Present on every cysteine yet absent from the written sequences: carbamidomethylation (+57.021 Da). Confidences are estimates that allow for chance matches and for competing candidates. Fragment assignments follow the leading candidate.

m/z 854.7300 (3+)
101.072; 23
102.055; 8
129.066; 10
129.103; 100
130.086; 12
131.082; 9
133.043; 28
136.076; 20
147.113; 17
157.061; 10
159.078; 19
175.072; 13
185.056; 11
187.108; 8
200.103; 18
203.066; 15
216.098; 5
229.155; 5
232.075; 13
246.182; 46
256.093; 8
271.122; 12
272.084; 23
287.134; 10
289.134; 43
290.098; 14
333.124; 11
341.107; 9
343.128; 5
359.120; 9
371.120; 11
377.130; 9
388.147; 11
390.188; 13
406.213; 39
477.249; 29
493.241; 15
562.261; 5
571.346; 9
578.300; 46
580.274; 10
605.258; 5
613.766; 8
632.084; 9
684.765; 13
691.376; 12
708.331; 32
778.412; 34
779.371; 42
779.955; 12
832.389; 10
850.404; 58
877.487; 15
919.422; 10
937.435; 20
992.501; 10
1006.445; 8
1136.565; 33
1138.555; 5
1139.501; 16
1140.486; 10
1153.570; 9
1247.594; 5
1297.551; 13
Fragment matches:
y2 +KV: 246.182
y3 +C: 406.213
y4 +A: 477.249
y5 +T: 578.300
y6 +L: 691.376
y7 +S: 778.412
y8 +V: 877.487
y9 +D: 992.501
y11 +GS: 1136.565
b5: 493.241
b6 +S: 580.274
b7 +Q: 708.331
b8 +A: 779.371
b8 2+: 390.188
b9 +A: 850.404
b10 +S: 937.435
b12 +SD: 1139.501
b13 2+ +S: 613.766
b14 +A: 1297.551
y2-NH3: 229.155
y12-NH3: 1247.594
b6-H2O: 562.261
b9-H2O: 832.389
b10-H2O: 919.422
b11-H2O: 1006.445
b13-NH3 2+: 605.258
internal AS-CO: 131.082
internal SS-H2O: 157.061
internal AS: 159.078
internal SS: 175.072
internal SD-H2O: 185.056
internal VS: 187.108
internal QA: 200.103
internal SD: 203.066
internal SQ: 216.098
internal AC: 232.075
internal SQA: 287.134
internal CK: 289.134
internal SSD: 290.098
internal TAC: 333.124
internal SSDS: 377.130
internal QGSD: 388.147
immonium Q: 101.072
immonium C(cam): 133.043
immonium Y: 136.076
ID: KGGSYSQAASSDSAQGSDVSLTACKV as its M+1 isotope (confidence 85%)
PTMs: only the fixed ones; Chemical formula: C103H169N31O43S; Calculated monoisotopic mass: 2560.1711 Da; Intensity explained: 74%; Cleavages seen: 18 of 25; Neutral mass: 2561.168 Da (M+1 peak)

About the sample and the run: The origin of the sample is Homo sapiens. Sample details: material: peripheral blood mononuclear cells; treatment: inflammatory stimulation; extract: cytoplasmic protein fraction; method: Q Exactive, shotgun LC-MS/MS. Fragmentation | HCD.